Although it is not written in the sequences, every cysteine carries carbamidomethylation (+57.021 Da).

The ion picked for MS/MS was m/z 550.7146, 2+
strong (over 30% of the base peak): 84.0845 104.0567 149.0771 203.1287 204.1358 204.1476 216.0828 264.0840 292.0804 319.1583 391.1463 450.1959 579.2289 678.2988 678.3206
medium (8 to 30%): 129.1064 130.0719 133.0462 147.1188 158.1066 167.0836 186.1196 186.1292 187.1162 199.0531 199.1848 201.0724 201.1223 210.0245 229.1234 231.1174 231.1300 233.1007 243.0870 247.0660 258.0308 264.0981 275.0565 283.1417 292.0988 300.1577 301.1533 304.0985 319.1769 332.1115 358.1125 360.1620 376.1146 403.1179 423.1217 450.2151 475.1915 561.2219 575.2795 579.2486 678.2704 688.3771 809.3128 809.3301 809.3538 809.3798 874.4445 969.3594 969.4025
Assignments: y2 204.14, y3 319.16, y4 450.20, y5 579.25, y6 678.32, y7 809.35, y8 969.40, b2 292.08, b3 423.12, y3-H2O 301.15, a2 264.08, int MDG 304.10, int MVE 360.16, int CMV 391.15, int VEMD 475.19
Ranking:
* MCMVEMDGK | 99%
Share of listed intensity explained: 35%; Backbone bonds with an ion: 7 of 8; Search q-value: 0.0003; Neutral mass: 1099.415 Da

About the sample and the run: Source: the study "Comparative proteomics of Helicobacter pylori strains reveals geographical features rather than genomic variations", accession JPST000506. Experimental condition: organism: Helicobacter pylori. Protein digestion was performed with trypsin.